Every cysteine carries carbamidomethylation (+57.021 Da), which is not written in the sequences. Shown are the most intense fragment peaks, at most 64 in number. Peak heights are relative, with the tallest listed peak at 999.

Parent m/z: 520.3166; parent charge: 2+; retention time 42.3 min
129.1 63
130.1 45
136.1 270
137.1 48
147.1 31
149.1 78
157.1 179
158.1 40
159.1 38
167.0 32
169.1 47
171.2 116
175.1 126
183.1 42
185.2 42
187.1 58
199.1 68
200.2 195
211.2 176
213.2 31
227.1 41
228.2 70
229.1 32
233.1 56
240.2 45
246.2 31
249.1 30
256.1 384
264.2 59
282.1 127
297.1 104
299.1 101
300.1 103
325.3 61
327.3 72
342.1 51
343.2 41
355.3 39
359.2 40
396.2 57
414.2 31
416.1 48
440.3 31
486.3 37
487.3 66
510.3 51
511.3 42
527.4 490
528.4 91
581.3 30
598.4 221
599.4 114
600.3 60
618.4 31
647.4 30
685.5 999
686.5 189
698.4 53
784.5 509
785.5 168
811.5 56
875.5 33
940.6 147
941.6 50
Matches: {"VGVVSAPALAR": 0.99}
PTMs: none
Mass error: +0.1 ppm
Protein match: Histidinol-phosphatase (MSMEG_2083, A0QU56)
Position in protein: 114-124
Residues the ladder does not order: P7-A8
Peak assignments: 129.1 a2, 157.1 b2, 175.1 y1, 246.2 y2, 256.1 b3, 264.2 y5 2+, 300.1 y6 2+, 327.3 a4, 355.3 b4, 359.2 y3, 510.3 y5-NH3, 527.4 y5, 528.4 y5 isotope, 598.4 y6, 599.4 y6 isotope, 685.5 y7, 686.5 y7 isotope, 784.5 y8, 785.5 y8 isotope, 940.6 y10, 941.6 y10 isotope

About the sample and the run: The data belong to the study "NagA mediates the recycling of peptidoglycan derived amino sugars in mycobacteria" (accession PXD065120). Species sampled: Mycolicibacterium smegmatis. Sample details: material: whole cells; medium: Middlebrook 7H9; time: mid-exponential phase (OD600 0.8); genotype: wild type. Proteins were cut into peptides with trypsin. Note that the instrument was Orbitrap Fusion. Fragments were measured at unit resolution, so match them within 0.5 m/z.